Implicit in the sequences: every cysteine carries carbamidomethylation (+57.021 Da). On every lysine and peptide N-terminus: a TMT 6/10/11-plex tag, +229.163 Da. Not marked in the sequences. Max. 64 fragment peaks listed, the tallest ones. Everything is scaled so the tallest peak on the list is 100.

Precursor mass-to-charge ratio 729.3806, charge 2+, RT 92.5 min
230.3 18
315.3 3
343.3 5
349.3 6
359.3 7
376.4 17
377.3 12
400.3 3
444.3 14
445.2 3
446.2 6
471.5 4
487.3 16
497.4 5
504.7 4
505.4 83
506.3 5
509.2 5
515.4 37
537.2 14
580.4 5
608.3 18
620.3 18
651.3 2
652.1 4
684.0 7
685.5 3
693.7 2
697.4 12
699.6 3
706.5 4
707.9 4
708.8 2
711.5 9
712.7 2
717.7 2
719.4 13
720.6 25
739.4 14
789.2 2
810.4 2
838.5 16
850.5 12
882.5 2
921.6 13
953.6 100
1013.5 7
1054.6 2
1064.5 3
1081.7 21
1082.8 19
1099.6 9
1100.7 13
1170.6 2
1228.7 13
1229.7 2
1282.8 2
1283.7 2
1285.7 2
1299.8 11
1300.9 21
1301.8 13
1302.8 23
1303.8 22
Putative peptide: FCAMVDEK
Conf.: very strong, 99%
Mods: only the fixed ones; Precursor mass error: +0.4 ppm; Cleavages seen: 7 of 7; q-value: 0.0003; Protein: protein-tyrosine-phosphatase (PAPYR_5070, A0ABQ8UNW3); Protein positions: 60-67; Species: Paratrimastix pyriformis; Observed mass: 1456.747 Da; Order taken from the database: none
Fragment matches: y1 376.4; y2 505.4; y3 620.3; y4 719.4; y5 850.5; y6 921.6; y7 1081.7; b1 377.3; b2 537.2; b3 608.3; b4 739.4; b5 838.5; b6 953.6; y1-NH3 359.3; y2-H2O 487.3; a1 349.3; a2 509.2; a3 580.4; p-H2O^2 720.6; y2 iso1 506.3

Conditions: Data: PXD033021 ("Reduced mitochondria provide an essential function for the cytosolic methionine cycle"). Origin (species): Paratrimastix pyriformis. The sample: material: cells; tmt channels: differential centrifugation subcellular fractions (LOPIT). The proteins had been digested by trypsin. Fragment spectra were generated by CID and measured on Orbitrap Fusion. Fragment tolerance: 0.5 m/z.